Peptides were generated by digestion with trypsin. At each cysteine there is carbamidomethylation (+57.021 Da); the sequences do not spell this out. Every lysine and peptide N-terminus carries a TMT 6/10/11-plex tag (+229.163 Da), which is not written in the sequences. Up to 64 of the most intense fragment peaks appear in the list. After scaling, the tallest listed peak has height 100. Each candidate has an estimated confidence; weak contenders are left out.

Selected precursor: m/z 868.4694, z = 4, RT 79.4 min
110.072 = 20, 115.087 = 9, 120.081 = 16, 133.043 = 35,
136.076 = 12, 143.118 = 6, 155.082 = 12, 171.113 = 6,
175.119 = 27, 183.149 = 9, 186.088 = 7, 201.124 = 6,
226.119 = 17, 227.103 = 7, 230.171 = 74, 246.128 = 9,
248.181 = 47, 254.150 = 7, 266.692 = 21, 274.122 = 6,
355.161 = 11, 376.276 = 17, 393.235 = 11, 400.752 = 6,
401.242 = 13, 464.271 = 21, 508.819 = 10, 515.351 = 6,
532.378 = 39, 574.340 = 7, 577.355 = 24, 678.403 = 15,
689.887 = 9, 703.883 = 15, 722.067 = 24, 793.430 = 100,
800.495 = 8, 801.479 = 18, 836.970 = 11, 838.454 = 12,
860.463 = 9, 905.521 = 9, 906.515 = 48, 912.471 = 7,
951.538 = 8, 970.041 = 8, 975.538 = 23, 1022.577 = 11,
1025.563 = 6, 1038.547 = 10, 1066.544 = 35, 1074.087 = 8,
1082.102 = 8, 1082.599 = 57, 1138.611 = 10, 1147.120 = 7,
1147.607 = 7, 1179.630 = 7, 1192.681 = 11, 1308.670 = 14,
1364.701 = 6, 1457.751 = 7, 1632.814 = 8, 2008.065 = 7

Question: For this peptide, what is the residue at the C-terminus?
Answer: R, that is, arginine.

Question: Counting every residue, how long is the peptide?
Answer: Residues: 23.

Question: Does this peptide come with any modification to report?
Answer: No, there is none to report.

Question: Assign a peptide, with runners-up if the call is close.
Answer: YALTDLCLEPQEFFVKEEPGNKR - 0.99

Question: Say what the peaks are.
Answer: 175.119: y1 +R | 532.378: y2 +K | 266.692: y2(2+) | 800.495: y5 +PGN | 400.752: y5(2+) | 1082.102: y14(2+) | 393.235: b1 +Y | 464.271: b2 +A | 577.355: b3 +L | 678.403: b4 +T | 793.430: b5 +D | 906.515: b6 +L | 1066.544: b7 +C | 1179.630: b8 +L | 1308.670: b9 +E | 515.351: y2-17 | 1038.547: a7 | 355.161: EPQ internal | 120.081: imm F | 133.043: imm C(cam) | 136.076: imm Y | 230.171: tag ion

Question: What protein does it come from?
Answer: Photosystem II extrinsic protein O (psbO, P11472), residues 66 to 88.

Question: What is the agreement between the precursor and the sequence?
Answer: Computed m/z 868.4704, giving -1.1 ppm error.